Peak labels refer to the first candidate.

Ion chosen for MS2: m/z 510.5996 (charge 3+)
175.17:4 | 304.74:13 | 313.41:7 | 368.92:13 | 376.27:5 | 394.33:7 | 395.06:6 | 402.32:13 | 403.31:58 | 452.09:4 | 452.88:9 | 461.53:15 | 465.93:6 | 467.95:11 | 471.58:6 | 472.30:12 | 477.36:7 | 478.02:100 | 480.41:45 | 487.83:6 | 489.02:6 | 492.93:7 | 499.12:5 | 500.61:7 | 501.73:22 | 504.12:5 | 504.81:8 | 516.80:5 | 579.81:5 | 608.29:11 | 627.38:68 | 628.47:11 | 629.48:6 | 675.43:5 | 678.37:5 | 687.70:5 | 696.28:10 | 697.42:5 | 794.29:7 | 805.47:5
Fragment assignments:
mz,ion
175.17,y1
402.32,y3
627.38,y5
794.29,y6
461.53,y7++
480.41,b2
608.29,b3
304.74,b3++
368.92,b4++
678.37,b9++
696.28,y6-H3PO4
805.47,b5-H3PO4
403.31,b5-H3PO4++
579.81,b8-H3PO4++
478.02,prec-H3PO4+++
504.81,prec-H2O+++
628.47,y5 M+1
697.42,y6-H3PO4 M+1
Possible sequences:
  (tmt)-LHQQS(ph)PQQVR (almost certain, 99%)
Chemical formula: C59[13C]4H106N20[15N]O21P | Mass error: +3.6 ppm | Share of listed intensity explained: 71% | Cleavages seen: 6 of 9 | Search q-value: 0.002

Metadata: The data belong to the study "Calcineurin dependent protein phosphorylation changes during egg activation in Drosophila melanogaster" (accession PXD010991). Organism of origin: Drosophila melanogaster. Experimental condition: material: mature oocytes and activated unfertilized eggs (mixed in TMT set); extract: global proteome (high-pH reversed-phase fractions combined); mixed conditions: control and calcineurin-perturbed germline, oocyte and activated egg. Proteins were proteolysed with trypsin. Spectrometer: Orbitrap Fusion. Expect fragment mass errors of up to 0.5 m/z.